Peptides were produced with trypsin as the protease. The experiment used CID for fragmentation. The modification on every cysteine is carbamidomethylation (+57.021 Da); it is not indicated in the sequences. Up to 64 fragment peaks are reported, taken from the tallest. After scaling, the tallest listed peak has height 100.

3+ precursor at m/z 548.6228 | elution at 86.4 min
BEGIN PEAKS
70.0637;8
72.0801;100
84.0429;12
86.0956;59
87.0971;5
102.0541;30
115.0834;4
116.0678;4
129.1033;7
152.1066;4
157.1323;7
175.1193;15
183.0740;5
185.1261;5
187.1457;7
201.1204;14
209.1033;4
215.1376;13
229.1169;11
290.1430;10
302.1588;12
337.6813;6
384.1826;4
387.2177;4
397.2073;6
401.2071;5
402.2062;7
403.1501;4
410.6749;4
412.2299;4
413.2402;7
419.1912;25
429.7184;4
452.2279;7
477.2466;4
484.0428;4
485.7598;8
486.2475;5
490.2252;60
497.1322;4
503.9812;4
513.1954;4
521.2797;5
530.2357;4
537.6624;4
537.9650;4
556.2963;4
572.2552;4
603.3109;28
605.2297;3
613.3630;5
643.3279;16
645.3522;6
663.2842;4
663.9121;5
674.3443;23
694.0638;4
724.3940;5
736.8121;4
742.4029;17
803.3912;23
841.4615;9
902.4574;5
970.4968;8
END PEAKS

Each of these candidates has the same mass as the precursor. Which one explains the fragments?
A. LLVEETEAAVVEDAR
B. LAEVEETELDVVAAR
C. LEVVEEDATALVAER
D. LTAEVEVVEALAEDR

LTAEVEVVEALAEDR, labeled D. Matched b and y ions: 2 for A, 3 for B, 1 for C and 16 for D.

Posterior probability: 99%
Peak labels: 72.0801 is immonium V, 86.0956 is immonium L/I, 102.0541 is immonium E, 175.1193 is y1, 187.1457 is a2, 215.1376 is b2, 229.1169 is int(EV), 290.1430 is y2, 302.1588 is y5++, 337.6813 is y6++, 397.2073 is b4-H2O, 402.2062 is y7++, 413.2402 is int(VEAL), 419.1912 is y3, 477.2466 is y13+++, 490.2252 is y4, 603.3109 is y5, 643.3279 is b6, 674.3443 is y6, 724.3940 is b7-H2O, 742.4029 is b7, 803.3912 is y7, 841.4615 is b8, 902.4574 is y8, 970.4968 is b9